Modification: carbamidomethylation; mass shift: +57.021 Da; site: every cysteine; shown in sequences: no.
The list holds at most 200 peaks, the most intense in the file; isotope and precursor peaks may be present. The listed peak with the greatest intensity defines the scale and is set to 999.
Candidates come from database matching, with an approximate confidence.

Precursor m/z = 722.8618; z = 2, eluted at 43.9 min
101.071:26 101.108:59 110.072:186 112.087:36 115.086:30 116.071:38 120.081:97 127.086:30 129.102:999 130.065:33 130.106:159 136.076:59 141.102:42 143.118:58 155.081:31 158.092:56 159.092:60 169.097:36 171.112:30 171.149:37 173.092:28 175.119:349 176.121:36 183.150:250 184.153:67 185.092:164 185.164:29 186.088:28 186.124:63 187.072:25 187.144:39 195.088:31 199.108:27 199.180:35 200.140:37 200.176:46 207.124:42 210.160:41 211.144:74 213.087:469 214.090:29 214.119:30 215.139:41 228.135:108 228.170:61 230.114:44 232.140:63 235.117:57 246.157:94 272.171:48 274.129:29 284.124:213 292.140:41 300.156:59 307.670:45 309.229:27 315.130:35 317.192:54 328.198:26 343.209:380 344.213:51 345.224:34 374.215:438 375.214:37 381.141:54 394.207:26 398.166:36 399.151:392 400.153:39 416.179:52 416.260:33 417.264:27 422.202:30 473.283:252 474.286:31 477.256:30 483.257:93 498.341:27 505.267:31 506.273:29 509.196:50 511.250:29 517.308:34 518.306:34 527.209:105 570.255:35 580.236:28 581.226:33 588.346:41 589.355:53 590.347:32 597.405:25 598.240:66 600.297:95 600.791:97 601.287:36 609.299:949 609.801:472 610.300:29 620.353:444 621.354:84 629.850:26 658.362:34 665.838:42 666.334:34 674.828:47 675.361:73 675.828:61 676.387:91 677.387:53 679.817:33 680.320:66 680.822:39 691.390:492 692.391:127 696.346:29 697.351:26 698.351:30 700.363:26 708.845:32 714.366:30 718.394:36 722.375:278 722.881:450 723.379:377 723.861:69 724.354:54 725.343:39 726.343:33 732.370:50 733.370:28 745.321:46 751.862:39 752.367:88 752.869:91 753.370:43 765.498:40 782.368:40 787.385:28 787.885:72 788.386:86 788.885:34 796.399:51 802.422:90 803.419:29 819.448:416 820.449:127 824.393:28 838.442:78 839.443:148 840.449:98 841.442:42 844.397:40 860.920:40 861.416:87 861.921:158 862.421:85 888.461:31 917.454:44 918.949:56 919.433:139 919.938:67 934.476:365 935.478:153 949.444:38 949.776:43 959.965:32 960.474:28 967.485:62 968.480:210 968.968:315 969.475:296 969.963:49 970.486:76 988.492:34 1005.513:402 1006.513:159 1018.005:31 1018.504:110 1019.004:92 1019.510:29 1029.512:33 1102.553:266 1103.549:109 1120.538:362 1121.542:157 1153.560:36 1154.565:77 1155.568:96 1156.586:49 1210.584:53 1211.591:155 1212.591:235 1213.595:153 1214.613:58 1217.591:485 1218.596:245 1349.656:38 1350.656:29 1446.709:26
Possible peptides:
  GGLPDADQAFVGAAR	0.99
Formula: C62H97N19O21 | Calculated mass: 1443.7106 Da | Share of listed intensity explained: 47% | Bonds covered: 13 of 14 | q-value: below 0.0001 | From protein: Hydrolase (FRAAL4405, Q0RHH9) | Position in protein: 237-251 | Species: Frankia alni | Neutral mass: 1443.709 Da
Fragment assignments:
mz,ion
609.30,y12^2+
691.39,y7
1217.59,y12
609.80,y12^2+ 13C
213.09,int(PD)
620.35,y6
374.22,y4
819.45,y8
1005.51,y10
399.15,int(PDAD)
934.48,y9
1120.54,y11
175.12,y1
473.28,y5
183.15,int(LP-CO)
1218.60,y12 13C
284.12,int(PDA)
185.09,int(PD-CO)
1006.51,y10 13C
1121.54,y11 13C
935.48,y9 13C
820.45,y8 13C
692.39,y7 13C
228.14,b3
527.21,int(PDADQ)
600.79,y12-NH3^2+
120.08,F immonium
600.30,y12-H2O^2+
246.16,y2
483.26,a6
802.42,y8-NH3
621.35,y6 13C
211.14,int(LP)
184.15,int(LP-CO) 13C
143.12,int(GL-CO)
158.09,y1-NH3
317.19,y3
917.45,y9-NH3
665.84,y13^2+
400.15,int(PDAD) 13C
375.21,y4 13C
200.14,a3
112.09,R-NH3 immonium
176.12,y1 13C
315.13,int(ADQ)
666.33,y13^2+ 13C
988.49,y10-NH3
474.29,y5 13C
422.20,b5-H2O
171.11,int(GL)
511.25,b6
214.09,int(PD) 13C
610.30,y12^2+ 13C2
803.42,y8-NH3 13C
101.07,Q immonium
187.07,int(DA)

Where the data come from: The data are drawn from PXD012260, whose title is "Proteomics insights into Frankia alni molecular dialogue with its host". The sample was taken from Frankia alni ACN14a. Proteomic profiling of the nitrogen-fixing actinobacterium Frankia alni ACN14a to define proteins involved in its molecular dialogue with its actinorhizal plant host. The sample: strain: ACN14a. Proteins were cut into peptides with trypsin. The instrument was Q Exactive.